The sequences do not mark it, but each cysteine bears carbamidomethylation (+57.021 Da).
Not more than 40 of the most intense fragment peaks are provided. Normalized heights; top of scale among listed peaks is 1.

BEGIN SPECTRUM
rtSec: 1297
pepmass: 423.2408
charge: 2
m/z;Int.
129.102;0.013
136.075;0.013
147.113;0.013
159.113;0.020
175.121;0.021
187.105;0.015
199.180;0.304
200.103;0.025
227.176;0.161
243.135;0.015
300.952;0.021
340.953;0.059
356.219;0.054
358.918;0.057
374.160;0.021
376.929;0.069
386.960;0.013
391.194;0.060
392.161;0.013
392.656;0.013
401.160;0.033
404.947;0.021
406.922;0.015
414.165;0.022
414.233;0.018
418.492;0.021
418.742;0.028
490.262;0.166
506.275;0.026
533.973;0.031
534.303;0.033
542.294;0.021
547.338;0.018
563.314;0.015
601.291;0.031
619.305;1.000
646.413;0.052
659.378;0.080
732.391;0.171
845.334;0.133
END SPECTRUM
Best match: LLEVSER
Probability: 99%
Modifications: none
Monoisotopic mass: 844.4654 Da
Precursor error: +1.9 ppm
Share of listed intensity explained: 69%
Cleavages seen: 5 of 6
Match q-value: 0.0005
Neutral mass: 844.467 Da
Stretches of unproven order: S5-E6
Peaks accounted for: y(5) = 619.305 | a(2) = 199.180 | y(6) = 732.391 | y(4) = 490.262 | b(2) = 227.176 | y(3) = 391.194 | b(3) = 356.219 | y(5)-H2O = 601.291 | y(1) = 175.121 | precursor-H2O(2+) = 414.233 | LE internal = 243.135

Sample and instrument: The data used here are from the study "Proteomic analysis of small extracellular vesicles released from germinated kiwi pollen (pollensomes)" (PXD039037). The sample comes from Actinidia chinensis. The sample: material: extracellular vesicles from pollen; treatment: germinated pollen; medium: germination medium (10% sucrose, boric acid, calcium nitrate). The sample was digested using trypsin. The experiment used TripleTOF 6600 as its mass spectrometer.